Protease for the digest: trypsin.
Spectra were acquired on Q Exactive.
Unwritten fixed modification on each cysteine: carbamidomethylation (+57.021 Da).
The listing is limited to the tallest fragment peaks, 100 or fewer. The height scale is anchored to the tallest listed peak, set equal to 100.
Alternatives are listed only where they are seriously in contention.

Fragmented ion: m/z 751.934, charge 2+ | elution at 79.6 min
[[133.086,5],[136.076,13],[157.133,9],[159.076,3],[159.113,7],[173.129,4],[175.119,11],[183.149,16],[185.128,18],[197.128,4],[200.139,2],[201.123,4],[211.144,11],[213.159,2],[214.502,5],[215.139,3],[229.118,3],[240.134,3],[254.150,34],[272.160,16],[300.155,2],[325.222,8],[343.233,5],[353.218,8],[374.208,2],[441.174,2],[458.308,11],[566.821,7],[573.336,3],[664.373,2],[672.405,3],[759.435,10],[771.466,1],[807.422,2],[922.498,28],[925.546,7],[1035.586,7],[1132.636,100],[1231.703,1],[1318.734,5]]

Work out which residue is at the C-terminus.
R = arginine.

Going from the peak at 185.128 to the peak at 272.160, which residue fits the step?
It works out to 87.032, which fits serine (S) (residue mass 87.032).

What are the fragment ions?
136.076  immonium Y
157.133  a2
159.076  internal-AS
175.119  y1
183.149  internal-PI-CO
185.128  b2
197.128  internal-VP
211.144  internal-PI
213.159  internal-LV
254.150  b3-H2O
272.160  b3
300.155  internal-DAL
353.218  b4-H2O
374.208  internal-PIY
458.308  y4
566.821  y10²⁺
573.336  y5
672.405  y6
759.435  y7
922.498  y8
1035.586  y9
1132.636  y10
1231.703  y11
1318.734  y12

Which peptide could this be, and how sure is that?
- LASVPIYSVDALVR (confidence 99%)

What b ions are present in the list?
b2 and b3.

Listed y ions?
y1, y4, y5, y6, y7, y8, y9, y10, y11 and y12.